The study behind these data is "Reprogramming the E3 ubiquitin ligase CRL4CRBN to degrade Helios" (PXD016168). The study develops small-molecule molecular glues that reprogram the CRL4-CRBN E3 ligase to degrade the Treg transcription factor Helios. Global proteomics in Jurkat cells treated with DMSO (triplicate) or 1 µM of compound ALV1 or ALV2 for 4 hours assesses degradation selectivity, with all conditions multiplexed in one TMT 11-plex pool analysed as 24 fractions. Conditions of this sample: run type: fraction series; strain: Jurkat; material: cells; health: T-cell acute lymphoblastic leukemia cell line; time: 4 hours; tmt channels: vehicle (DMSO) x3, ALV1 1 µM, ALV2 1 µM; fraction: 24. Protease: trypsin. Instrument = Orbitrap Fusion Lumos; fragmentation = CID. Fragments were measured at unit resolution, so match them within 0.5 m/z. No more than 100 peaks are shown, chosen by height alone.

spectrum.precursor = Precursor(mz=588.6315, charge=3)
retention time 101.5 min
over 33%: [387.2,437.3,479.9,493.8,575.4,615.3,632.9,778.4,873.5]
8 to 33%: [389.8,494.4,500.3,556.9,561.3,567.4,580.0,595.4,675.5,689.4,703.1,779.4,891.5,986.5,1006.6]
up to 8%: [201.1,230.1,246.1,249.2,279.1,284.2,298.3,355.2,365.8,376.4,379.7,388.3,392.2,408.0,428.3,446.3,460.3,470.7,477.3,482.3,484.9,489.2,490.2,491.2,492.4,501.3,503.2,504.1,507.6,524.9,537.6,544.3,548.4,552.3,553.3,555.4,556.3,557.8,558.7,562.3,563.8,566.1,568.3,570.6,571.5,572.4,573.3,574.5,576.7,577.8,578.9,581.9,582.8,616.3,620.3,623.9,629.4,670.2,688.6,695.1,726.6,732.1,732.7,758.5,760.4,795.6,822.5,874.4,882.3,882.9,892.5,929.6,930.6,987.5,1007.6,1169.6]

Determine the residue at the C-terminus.
The residue is arginine (R).

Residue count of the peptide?
It has 12 residues.

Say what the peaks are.
387.2 y3 +PDR, 500.3 y4 +L, 615.3 y5 +D, 778.4 y6 +Y, 389.8 y6^2, 891.5 y7 +I, 446.3 y7^2, 1006.6 y8 +D, 1169.6 y9 +Y, 595.4 b3 +[TMT6plex]-HDL, 298.3 b3^2, 758.5 b4 +Y, 873.5 b5 +D, 437.3 b5^2, 986.5 b6 +I, 493.8 b6^2, 575.4 b7^2 +Y, 632.9 b8^2 +D, 689.4 b9^2 +L, 795.6 b11^2 +PD, 567.4 a3, 388.3 y3 isotope, 501.3 y4 isotope, 616.3 y5 isotope, 779.4 y6 isotope, 892.5 y7 isotope, 987.5 b6 isotope, 1007.6 y8 isotope

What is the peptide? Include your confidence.
[TMT6plex]-HDLYDIYDLPDR
Conf.: secure, 99%
Next best: none found

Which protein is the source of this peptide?
Zinc finger CCCH domain-containing protein 10 (ZC3H10, Q96K80), residues 187 to 198.

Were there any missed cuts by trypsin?
No, none.

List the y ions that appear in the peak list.
y3, y4, y5, y6, y7, y8 and y9.